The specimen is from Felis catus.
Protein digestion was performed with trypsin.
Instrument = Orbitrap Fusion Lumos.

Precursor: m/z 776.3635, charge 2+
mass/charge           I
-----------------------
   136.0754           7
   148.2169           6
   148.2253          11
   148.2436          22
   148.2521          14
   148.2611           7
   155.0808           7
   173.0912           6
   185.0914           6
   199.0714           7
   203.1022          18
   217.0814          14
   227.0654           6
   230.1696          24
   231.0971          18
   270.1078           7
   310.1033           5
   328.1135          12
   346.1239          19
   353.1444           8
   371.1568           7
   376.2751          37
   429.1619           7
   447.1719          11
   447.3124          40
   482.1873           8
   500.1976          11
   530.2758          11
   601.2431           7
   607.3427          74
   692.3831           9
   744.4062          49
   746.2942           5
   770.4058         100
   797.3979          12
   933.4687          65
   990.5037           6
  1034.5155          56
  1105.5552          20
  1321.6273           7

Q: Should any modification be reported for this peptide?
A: Yes, it bears carbamidomethylation on C9 and a TMT 6/10/11-plex tag on K11.

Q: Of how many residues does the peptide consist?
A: The peptide has 11 residues.

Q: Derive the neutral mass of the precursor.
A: Multiplying (m/z − 1.00728) by 2 gives a neutral mass of 1550.712 Da.

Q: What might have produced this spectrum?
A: TEDTATYYC(+57.02)AK(+229.16) [firm]

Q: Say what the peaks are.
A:
376.2751,y_1
447.3124,y_2
607.3427,y_3
770.4058,y_4
933.4687,y_5
1034.5155,y_6
1105.5552,y_7
1321.6273,y_9
231.0971,b_2
346.1239,b_3
447.1719,b_4
328.1135,b_3-H2O
429.1619,b_4-H2O
500.1976,b_5-H2O
601.2431,b_6-H2O
203.1022,a_2
155.0808,TA-H2O internal
173.0912,TA internal
199.0714,DT-H2O internal
217.0814,DT internal
136.0754,imm Y
230.1696,tag ion

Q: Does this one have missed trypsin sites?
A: There are none.

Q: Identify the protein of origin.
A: Ig-like domain-containing protein (A0ABI7Y1J8), residues 107 to 117; number of other genes with the same peptide: 7.

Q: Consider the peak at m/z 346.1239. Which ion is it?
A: The signal at m/z 346.1239 corresponds to b_3, namely the first 3 residues (TED), charge 1+.